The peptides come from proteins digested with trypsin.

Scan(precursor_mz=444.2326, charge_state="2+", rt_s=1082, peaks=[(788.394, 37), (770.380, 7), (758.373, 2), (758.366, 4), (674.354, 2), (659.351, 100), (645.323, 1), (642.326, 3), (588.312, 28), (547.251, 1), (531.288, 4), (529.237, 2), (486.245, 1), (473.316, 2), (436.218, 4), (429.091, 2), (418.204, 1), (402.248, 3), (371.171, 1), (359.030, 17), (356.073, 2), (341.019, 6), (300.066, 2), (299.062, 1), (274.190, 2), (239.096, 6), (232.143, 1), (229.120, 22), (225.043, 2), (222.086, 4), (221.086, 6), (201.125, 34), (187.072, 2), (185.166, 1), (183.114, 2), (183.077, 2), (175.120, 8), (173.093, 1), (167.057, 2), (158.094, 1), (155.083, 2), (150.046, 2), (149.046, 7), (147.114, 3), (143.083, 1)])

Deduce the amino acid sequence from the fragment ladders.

The precursor's neutral mass is 886.451 Da, given m/z 444.2326 and charge 2+.

The y series is read from the C-terminus and starts from water plus a proton (19.018):
y1 175.120: +156.102 = R
y2 274.190: +99.070 = V
y3 402.248: +128.058 = Q
y4 531.288: +129.040 = E
y5 588.312: +57.024 = G
y6 659.351: +71.039 = A
y7 788.394: +129.043 = E
Last y ion to MH+: 99.06 = V

The match is VEAGEQVR (calculated mass 886.451 Da).

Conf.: 99%
Assignments:
175.120 y1
274.190 y2
402.248 y3
531.288 y4
588.312 y5
659.351 y6
788.394 y7
229.120 b2
158.094 y1-NH3
642.326 y6-NH3
770.380 y7-H2O
201.125 a2
187.072 internal GE